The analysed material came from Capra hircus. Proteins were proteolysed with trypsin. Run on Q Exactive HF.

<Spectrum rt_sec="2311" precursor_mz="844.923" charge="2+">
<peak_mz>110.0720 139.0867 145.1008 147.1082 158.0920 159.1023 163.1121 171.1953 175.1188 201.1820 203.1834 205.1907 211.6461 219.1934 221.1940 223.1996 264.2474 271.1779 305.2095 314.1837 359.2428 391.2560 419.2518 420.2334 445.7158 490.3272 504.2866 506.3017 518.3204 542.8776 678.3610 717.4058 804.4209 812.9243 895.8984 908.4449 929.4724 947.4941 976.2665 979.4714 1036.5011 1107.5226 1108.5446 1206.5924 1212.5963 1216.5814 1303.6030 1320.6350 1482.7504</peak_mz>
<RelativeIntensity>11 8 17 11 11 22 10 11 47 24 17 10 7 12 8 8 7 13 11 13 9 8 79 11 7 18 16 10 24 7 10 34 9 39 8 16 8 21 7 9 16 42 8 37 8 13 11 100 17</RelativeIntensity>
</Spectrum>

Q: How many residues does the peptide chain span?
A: 12 amino acid residues.

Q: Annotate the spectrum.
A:
- y1 +R, 175.12
- y3 +AI, 359.24
- y4 +F, 506.30
- b1 +(+304.21)-N, 419.25
- b2 +V, 518.32
- b3 +C(+57.02), 678.36
- b5 +TE, 908.44
- b6 +A, 979.47
- b7 +G, 1036.50
- y1-NH3, 158.09
- y2-NH3, 271.18
- y7-CH4SO, 717.41
- y9-CH4SO, 947.49
- y10-CH4SO, 1107.52
- y11-CH4SO, 1206.59
- a1, 391.26
- a2, 490.33
- precursor-CH4SO 2+, 812.92
- whole tag, 305.21

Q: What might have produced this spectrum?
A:
* (+304.21)-NVC(+57.02)TEAGM(+15.99)FAIR (near certain, 99%)

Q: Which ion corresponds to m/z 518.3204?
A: m/z 518.3204 is identified as b2, representing the first 2 residues (NV), charge 1+.

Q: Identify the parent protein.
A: Proteasome 26S subunit, ATPase 6 (PSMC6, A0A8C2PIN2), residues 408 to 419.

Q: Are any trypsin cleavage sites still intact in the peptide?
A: There are none.

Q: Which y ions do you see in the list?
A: y1, y3 and y4.